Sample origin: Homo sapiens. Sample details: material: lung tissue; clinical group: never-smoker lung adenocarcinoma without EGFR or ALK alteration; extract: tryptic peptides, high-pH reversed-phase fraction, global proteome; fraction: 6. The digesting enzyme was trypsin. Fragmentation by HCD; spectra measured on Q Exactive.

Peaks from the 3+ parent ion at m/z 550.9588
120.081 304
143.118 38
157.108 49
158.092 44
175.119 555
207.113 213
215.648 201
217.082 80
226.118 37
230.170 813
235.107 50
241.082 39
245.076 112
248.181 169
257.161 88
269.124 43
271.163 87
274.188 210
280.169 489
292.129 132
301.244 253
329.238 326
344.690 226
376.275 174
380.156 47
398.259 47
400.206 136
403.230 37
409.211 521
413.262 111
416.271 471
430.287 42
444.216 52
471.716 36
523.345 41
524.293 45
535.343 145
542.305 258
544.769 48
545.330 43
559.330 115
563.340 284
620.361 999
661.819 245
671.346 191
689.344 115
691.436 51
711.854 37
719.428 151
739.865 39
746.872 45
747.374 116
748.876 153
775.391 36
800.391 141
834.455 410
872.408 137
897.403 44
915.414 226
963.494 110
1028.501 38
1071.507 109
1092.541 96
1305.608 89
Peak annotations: 175.12: y1 +R, 274.19: y2 +V, 430.29: y3 +R, 215.65: y3++, 559.33: y4 +E, 280.17: y4++, 344.69: y5++ +E, 409.21: y6++ +E, 544.77: y9++ +GVD, 661.82: y11++ +SF, 329.24: b1 +[TMT6plex]-V, 416.27: b2 +S, 563.34: b3 +F, 620.36: b4 +G, 719.43: b5 +V, 834.46: b6 +D, 963.49: b7 +E, 1092.54: b8 +E, 689.34: b10++ +ER, 157.11: y1-H2O, 158.09: y1-NH3, 257.16: y2-NH3, 413.26: y3-NH3, 542.31: y4-NH3, 271.16: y4-H2O++, 671.35: y5-NH3, 800.39: y6-NH3, 400.21: y6-H2O++, 915.41: y7-NH3, 1071.51: y9-NH3, 1305.61: y11-NH3, 398.26: b2-H2O, 545.33: b3-H2O, 301.24: a1, 535.34: a3, 691.44: a5, 207.11: int. SF-CO, 217.08: int. DE-CO, 235.11: int. SF, 245.08: int. DE, 292.13: int. SFG, 120.08: imm. F, 230.17: whole tag
ID: [TMT6plex]-VSFGVDEEERVR
ID confidence: very strong, 99%
Alternatives: -
Molecular formula: C68[13C]4H116N19[15N]O24
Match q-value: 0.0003
Protein: MICOS complex subunit MIC25 (CHCHD6, Q9BRQ6)
Protein positions: 12-23
Protein's organism: Homo sapiens
Order taken from the database: none